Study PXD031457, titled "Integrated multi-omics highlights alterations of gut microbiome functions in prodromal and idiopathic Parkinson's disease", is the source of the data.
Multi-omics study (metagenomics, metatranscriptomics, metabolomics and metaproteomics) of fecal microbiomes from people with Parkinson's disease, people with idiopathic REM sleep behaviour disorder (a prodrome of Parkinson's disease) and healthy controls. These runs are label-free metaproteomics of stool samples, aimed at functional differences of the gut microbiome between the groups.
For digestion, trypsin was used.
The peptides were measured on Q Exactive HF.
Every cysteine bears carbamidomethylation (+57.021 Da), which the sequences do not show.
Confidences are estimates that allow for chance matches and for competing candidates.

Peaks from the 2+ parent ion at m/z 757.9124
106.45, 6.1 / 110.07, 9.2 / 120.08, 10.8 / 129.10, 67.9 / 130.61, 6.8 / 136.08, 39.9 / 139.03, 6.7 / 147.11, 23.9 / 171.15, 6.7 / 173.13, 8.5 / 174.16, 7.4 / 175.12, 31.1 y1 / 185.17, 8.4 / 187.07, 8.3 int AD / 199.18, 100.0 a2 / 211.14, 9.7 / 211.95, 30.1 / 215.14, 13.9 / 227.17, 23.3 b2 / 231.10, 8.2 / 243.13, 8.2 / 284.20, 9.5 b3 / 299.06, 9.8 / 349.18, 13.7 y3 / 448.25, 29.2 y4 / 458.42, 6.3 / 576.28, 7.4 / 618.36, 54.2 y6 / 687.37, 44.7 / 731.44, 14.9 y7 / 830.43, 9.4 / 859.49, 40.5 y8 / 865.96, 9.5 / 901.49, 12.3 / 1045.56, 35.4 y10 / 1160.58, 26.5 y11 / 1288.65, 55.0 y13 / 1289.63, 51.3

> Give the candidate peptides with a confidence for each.
LIGADGEQLGIVSSR
Chance of being right: 99%

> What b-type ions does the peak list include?
b2 and b3.

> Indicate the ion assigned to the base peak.
m/z 199.18 corresponds to a2, i.e. the first 2 residues (LI), charge 1+, minus CO.

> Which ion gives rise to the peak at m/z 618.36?
The ion y6 accounts for m/z 618.36: the last 6 residues (GIVSSR), charge 1+.